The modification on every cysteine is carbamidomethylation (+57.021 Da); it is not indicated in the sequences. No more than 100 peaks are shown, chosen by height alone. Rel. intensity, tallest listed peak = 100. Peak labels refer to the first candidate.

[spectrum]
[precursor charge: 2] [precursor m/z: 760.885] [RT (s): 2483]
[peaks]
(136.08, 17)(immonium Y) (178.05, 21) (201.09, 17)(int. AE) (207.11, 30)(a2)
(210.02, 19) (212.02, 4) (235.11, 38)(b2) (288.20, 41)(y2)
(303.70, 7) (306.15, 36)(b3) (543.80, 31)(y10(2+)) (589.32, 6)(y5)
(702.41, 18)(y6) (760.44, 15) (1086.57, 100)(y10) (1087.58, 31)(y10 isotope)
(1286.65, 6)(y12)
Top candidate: AYAEPGTELSVDIR - 0.90
Mods: none | Formula: C66H105N17O24 | Share of listed intensity explained: 85% | Backbone bonds with an ion: 6 of 13 | Protein: Aminomethyltransferase (gcvT, A0A9R0U761) | Location: 333-346 | Neutral mass: 1519.755 Da

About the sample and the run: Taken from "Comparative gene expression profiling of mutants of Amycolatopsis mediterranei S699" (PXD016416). Source species: Amycolatopsis mediterranei S699. Cells lysed in SDS/DTT buffer with heat-freeze cycles and bead beating, acetone/TCA precipitation, trypsin digestion (in-solution or in-gel), nanoLC C18 reversed-phase with data-dependent MS/MS on an Orbitrap. Enzyme used for proteolysis: trypsin. The instrument was Q Exactive.